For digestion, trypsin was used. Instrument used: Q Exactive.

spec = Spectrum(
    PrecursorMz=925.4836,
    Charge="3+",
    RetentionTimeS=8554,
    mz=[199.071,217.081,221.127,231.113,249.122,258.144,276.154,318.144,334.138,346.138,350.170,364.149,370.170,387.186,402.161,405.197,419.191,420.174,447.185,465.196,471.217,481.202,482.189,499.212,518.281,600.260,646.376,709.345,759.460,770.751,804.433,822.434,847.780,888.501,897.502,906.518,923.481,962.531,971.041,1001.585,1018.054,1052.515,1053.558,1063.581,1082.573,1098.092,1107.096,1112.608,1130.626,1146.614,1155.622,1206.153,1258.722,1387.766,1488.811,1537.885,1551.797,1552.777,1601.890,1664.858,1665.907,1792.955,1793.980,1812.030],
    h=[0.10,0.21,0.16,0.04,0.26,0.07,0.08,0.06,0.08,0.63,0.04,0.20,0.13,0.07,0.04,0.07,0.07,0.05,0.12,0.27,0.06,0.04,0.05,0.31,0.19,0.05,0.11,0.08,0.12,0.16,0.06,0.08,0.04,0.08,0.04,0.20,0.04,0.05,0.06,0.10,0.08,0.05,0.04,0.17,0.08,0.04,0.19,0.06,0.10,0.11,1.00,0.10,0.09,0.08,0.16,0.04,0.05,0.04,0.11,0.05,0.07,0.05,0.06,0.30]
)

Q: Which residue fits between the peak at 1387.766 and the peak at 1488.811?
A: They sit 101.045 apart, and that matches threonine (T) (residue mass 101.048).

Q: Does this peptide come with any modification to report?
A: No modification to report.

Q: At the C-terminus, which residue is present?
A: K, lysine.

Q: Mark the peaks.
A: 276.154 is y2, 405.197 is y3, 518.281 is y4, 646.376 is y5, 759.460 is y6, 888.501 is y7, 1001.585 is y8, 1130.626 is y9, 1258.722 is y10, 1387.766 is y11, 1488.811 is y12, 1601.890 is y13, 1812.030 is y15, 906.518 is y15++, 971.041 is y16++, 1063.581 is y18++, 1107.096 is y19++, 1155.622 is y20++, 1206.153 is y21++, 804.433 is y21+++, 217.081 is b2, 364.149 is b3, 465.196 is b4, 258.144 is y2-H2O, 387.186 is y3-H2O, 1112.608 is y9-H2O, 962.531 is y16-NH3++, 1098.092 is y19-H2O++, 1146.614 is y20-H2O++, 199.071 is b2-H2O, 346.138 is b3-H2O, 447.185 is b4-H2O, 221.127 is internal TF-CO, 231.113 is internal TF-H2O, 249.122 is internal TF, 350.170 is internal TFT, 370.170 is internal PSGQ, 402.161 is internal SGQE, 499.212 is internal PSGQE

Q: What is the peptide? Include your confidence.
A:
- DTFTPSGQEPILTEKELELKLEEK: 99%